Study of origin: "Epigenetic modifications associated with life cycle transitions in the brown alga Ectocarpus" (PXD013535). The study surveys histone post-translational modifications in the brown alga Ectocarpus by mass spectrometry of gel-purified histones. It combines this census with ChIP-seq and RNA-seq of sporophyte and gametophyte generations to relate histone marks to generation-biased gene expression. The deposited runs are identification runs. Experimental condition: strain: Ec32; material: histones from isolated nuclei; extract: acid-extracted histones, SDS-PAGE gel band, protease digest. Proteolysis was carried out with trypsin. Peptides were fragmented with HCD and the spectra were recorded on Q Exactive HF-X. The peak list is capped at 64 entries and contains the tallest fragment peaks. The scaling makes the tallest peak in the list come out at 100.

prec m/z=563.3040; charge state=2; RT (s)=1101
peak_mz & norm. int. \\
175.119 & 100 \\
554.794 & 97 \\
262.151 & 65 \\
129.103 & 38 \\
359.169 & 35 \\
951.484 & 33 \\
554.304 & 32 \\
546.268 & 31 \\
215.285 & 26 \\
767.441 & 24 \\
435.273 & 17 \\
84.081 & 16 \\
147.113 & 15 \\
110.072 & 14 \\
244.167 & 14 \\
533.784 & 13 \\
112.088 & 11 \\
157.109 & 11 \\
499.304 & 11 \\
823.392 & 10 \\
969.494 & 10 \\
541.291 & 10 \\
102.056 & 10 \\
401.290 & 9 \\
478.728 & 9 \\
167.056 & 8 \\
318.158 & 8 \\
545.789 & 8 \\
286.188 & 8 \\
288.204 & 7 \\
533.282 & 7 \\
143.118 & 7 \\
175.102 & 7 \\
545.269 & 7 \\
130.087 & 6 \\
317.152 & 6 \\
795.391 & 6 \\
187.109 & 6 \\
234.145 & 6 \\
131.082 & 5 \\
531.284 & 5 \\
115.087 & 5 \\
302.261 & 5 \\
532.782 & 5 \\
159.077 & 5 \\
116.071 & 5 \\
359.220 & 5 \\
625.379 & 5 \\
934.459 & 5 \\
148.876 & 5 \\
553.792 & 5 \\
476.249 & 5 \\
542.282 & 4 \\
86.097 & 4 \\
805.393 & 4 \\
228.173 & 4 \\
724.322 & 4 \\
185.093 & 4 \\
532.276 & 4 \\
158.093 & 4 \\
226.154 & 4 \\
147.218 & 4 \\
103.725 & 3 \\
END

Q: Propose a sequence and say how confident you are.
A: RSDTYTVKR
P(correct): 90%

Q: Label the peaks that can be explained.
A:
- K-NH3 immonium, 84.08
- R-NH3 immonium, 112.09
- y1-H2O, 157.11
- y1-NH3, 158.09
- y1, 175.12
- y2-NH3, 286.19
- b3, 359.17
- b8^2, 476.25
- precursor-H2O^2, 554.30
- precursor-NH3^2, 554.79
- b6, 724.32
- y6, 767.44
- b7-H2O, 805.39
- b7, 823.39
- b8-NH3, 934.46
- b8, 951.48
- y8, 969.49

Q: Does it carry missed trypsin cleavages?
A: No cut occurred after R1 and K8, so the count is 2.

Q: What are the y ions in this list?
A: y1, y6 and y8.

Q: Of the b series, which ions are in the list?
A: b3, b6, b7 and b8.